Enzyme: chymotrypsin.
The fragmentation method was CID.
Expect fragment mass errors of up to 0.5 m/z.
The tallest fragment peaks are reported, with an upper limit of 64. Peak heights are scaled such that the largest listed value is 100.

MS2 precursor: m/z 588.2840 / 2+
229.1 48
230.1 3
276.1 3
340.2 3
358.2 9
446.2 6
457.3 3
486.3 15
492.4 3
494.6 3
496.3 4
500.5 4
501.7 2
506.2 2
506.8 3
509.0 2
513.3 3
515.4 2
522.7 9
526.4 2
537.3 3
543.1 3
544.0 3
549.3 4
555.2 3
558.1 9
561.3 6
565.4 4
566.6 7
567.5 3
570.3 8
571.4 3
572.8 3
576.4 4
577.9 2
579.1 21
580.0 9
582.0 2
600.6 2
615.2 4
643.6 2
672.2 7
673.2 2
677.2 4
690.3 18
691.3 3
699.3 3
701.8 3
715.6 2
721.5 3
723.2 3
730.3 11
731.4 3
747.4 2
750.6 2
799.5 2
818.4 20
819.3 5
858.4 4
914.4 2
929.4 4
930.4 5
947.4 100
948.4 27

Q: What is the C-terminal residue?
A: Leucine or isoleucine, L/I.

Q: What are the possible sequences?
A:
#1 AVFQDEGAEPL, probability 0.99

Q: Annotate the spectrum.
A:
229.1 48 y2
230.1 3 n/a
276.1 3 n/a
340.2 3 y3-H2O
358.2 9 y3
446.2 6 b4
457.3 3 n/a
486.3 15 y5
492.4 3 n/a
494.6 3 n/a
496.3 4 n/a
500.5 4 n/a
501.7 2 n/a
506.2 2 n/a
506.8 3 n/a
509.0 2 n/a
513.3 3 n/a
515.4 2 n/a
522.7 9 n/a
526.4 2 n/a
537.3 3 n/a
543.1 3 n/a
544.0 3 n/a
549.3 4 n/a
555.2 3 n/a
558.1 9 n/a
561.3 6 b5
565.4 4 n/a
566.6 7 n/a
567.5 3 n/a
570.3 8 n/a
571.4 3 n/a
572.8 3 n/a
576.4 4 n/a
577.9 2 n/a
579.1 21 precursor-H2O^2+
580.0 9 n/a
582.0 2 n/a
600.6 2 n/a
615.2 4 y6
643.6 2 n/a
672.2 7 n/a
673.2 2 n/a
677.2 4 n/a
690.3 18 b6
691.3 3 b6 iso1
699.3 3 n/a
701.8 3 n/a
715.6 2 n/a
721.5 3 n/a
723.2 3 n/a
730.3 11 y7
731.4 3 y7 iso1
747.4 2 b7
750.6 2 n/a
799.5 2 n/a
818.4 20 b8
819.3 5 b8 iso1
858.4 4 y8
914.4 2 n/a
929.4 4 b9-H2O
930.4 5 b9-NH3
947.4 100 b9
948.4 27 b9 iso1

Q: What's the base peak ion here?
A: m/z 947.4 = b9; the first 9 residues (AVFQDEGAE), charge 1+.

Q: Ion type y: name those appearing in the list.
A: y2, y3, y5, y6, y7 and y8.